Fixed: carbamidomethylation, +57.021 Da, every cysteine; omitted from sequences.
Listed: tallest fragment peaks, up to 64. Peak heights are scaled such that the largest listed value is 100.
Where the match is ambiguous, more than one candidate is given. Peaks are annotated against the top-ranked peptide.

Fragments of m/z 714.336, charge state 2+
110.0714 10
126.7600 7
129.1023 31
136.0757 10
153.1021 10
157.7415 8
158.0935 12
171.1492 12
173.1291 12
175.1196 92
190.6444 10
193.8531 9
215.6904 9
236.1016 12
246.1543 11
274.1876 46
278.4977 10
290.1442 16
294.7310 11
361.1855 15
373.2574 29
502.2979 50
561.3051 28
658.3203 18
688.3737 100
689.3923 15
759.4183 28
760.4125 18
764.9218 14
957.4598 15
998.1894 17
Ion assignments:
175.12 → y1 +R
274.19 → y2 +V
373.26 → y3 +V
502.30 → y4 +E
688.37 → y5 +W
759.42 → y6 +A
158.09 → y1-NH3
136.08 → immonium Y
Putative peptide: [Carbamyl]-KYSSCAWEVVR
Reliability: probable, 90%
Next best: none
PTMs: carbamylation on the N-terminus | Formula: C62H94N18O19S | Theoretical neutral mass: 1426.6663 Da | Bond coverage: 6 of 10 | From protein: Interferon alpha-8 (IFNA8, P32881) | Organism: Homo sapiens | Observed mass: 1426.657 Da

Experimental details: Sample origin: Homo sapiens. For digestion, trypsin was used. Note that fragmentation was by HCD.